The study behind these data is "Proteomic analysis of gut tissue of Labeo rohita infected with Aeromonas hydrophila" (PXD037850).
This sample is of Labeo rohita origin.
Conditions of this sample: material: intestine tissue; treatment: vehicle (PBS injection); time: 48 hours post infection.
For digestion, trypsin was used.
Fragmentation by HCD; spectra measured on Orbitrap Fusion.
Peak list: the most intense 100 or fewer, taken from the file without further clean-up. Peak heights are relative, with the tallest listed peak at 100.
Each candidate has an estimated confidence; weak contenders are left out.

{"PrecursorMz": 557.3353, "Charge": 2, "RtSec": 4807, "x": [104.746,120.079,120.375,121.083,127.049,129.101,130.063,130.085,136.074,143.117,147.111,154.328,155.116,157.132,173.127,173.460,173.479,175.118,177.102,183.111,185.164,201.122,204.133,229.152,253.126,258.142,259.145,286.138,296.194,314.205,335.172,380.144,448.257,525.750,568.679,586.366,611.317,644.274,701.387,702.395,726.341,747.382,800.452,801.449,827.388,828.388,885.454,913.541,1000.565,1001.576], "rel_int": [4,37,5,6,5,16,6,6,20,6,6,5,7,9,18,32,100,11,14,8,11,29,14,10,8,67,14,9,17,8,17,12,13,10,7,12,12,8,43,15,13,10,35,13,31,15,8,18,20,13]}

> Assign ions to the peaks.
175.118 y1, 586.366 y5, 701.387 y6, 800.452 y7, 913.541 y8, 1000.565 y9, 201.122 b2, 314.205 b3, 183.111 b2-H2O, 296.194 b3-H2O, 173.127 a2, 702.395 y6 isotope, 801.449 y7 isotope, 1001.576 y9 isotope

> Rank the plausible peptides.
LSLVDNLLAR
How sure: 0.99
Could also be: none

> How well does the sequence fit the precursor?
The m/z should be 557.3350 in theory, so the error is +0.6 ppm.

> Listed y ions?
y1, y5, y6, y7, y8 and y9.

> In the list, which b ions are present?
b2 and b3.